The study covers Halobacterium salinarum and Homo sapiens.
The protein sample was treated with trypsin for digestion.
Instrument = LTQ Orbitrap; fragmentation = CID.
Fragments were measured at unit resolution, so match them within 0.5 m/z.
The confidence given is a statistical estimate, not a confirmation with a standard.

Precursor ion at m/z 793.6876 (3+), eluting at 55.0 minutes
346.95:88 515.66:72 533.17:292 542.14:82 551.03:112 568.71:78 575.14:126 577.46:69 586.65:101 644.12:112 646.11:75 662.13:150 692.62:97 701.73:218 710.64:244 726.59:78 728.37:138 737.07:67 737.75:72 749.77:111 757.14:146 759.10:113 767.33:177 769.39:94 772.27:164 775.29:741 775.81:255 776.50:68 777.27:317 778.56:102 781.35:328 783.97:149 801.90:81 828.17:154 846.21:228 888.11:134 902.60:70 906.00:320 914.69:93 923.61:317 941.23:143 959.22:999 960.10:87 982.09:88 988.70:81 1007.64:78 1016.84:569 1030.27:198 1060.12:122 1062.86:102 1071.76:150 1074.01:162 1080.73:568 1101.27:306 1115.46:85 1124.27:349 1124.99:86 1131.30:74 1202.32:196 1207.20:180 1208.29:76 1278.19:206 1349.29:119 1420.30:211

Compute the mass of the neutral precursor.
2378.041 Da, the result of (m/z minus 1.00728) times 3.

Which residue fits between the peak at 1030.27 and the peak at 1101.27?
Gap: 71.00 | Match: alanine (A) | Residue mass: 71.04

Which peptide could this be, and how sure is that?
{"GTTTDVEAAIAAADDAEDEWQSL": "very high, 99%"}

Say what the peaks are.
[(346.95, "y3"), (533.17, "y4"), (662.13, "y5"), (777.27, "y6"), (906.00, "y7"), (1207.20, "y10"), (1278.19, "y11"), (1349.29, "y12"), (1420.30, "y13"), (575.14, "b6"), (775.29, "b8"), (846.21, "b9"), (959.22, "b10"), (1030.27, "b11"), (515.66, "b11++"), (1101.27, "b12"), (551.03, "b12++"), (586.65, "b13++"), (701.73, "b15++"), (737.75, "b16++"), (801.90, "b17++"), (923.61, "b19++"), (1016.84, "b20++"), (1080.73, "b21++"), (1124.27, "b22++"), (759.10, "y6-H2O"), (888.11, "y7-H2O"), (757.14, "b8-H2O"), (828.17, "b9-H2O"), (941.23, "b10-H2O"), (542.14, "b12-H2O++"), (577.46, "b13-H2O++"), (692.62, "b15-H2O++"), (728.37, "b16-H2O++"), (914.69, "b19-H2O++"), (1007.64, "b20-H2O++"), (1071.76, "b21-H2O++"), (1115.46, "b22-H2O++"), (644.12, "b14++ or y5-H2O"), (960.10, "b10 13C"), (1208.29, "y10 13C")]

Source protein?
Aldehyde dehydrogenase (aldY2, Q9HRB5, Halobacterium salinarum), residues 37 to 59.

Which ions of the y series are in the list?
y3, y4, y5, y6, y7, y10, y11, y12 and y13.

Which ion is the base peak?
The annotation at m/z 959.22 is b10, which stands for the first 10 residues (GTTTDVEAAI), charge 1+.

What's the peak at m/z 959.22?
m/z 959.22: b10, the first 10 residues (GTTTDVEAAI), charge 1+.